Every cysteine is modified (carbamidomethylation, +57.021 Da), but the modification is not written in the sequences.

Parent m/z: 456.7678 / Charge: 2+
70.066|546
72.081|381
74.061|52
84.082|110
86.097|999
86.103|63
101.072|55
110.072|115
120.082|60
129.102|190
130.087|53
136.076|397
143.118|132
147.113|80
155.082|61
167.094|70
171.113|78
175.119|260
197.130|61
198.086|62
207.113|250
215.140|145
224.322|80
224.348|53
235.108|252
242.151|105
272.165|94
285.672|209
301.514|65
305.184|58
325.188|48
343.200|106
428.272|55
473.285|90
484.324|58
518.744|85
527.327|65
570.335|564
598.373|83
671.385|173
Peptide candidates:
  AGITPGQLR: confident
Mods: none
Elemental formula: C39H69N13O12
Calculated mass: 911.5189 Da
Explained intensity: 57%
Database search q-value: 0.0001
Ion assignments:
mz,ion
175.12,y1 +R
473.29,y4 +GQL
570.34,y5 +P
285.67,y5 2+
671.39,y6 +T
242.15,b3 +AGI
343.20,b4 +T
325.19,b4-H2O
101.07,a2
143.12,int GI-CO
155.08,int PG
171.11,int GI
197.13,int IT-H2O
215.14,int IT
70.07,Imm-P
74.06,Imm-T
86.10,Imm-L/I

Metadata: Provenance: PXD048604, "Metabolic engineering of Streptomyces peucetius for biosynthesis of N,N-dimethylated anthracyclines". Sample organism: Streptomyces peucetius subsp. caesius. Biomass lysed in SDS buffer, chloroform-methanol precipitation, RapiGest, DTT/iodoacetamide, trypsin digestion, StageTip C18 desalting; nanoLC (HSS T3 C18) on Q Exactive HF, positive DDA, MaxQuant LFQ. The protein sample was treated with trypsin for digestion. Mass spectrometer: Q Exactive HF. Fragmentation method: HCD.